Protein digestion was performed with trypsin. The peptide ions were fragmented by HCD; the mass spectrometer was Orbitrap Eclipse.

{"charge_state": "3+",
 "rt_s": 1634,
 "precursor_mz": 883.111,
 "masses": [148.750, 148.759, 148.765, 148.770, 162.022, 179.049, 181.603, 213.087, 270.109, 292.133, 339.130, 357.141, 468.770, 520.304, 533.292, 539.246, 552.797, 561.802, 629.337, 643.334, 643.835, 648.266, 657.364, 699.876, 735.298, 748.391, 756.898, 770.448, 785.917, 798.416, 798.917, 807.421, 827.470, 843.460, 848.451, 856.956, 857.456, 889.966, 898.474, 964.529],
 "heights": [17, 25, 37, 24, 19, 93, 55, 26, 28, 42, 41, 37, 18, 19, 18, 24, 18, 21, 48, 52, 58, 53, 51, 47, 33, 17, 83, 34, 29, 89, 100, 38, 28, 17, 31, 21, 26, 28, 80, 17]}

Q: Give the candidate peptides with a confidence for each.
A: [TMTpro]-TNHIGHTGYLNTVTVSPDGSLC[Carbamidomethyl] (prob. 0.99)

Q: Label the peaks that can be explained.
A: {"798.917": "b12-H2O 2+ isotope", "179.049": "y1", "798.416": "b12-H2O 2+", "756.898": "b11 2+", "898.474": "b14-H2O 2+", "643.835": "b9 2+ isotope", "648.266": "y6", "643.334": "b9 2+", "657.364": "b3", "699.876": "b10 2+", "292.133": "y2", "807.421": "b12 2+", "357.141": "internal-SPDG", "770.448": "b4", "735.298": "y7", "827.470": "b5", "270.109": "internal-PDG", "213.087": "internal-PD", "857.456": "b13 2+ isotope", "856.956": "b13 2+", "561.802": "b8 2+", "520.304": "b2", "552.797": "b8-H2O 2+", "533.292": "b7 2+", "964.529": "b6", "748.391": "b11-NH3 2+"}

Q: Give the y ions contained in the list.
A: y1, y2, y6 and y7.